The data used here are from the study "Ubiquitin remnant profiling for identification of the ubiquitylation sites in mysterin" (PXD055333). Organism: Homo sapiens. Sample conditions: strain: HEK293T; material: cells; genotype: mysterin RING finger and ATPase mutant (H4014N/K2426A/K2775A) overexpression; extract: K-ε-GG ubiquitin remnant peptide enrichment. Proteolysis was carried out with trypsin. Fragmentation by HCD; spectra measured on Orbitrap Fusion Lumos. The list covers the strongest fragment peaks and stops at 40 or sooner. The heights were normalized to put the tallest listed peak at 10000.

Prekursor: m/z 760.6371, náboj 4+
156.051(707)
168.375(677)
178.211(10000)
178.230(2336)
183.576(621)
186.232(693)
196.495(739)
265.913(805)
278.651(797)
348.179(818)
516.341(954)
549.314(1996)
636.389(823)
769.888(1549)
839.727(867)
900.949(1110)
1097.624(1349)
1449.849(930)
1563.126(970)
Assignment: FSPPILQLDEVDFYYDPK[+114.0429]HVIFSR - 60%
Observed mass: 3038.519 Da
Fragment ions:
1097.624 → y8
549.314 → y8++
769.888 → y11++
900.949 → y13++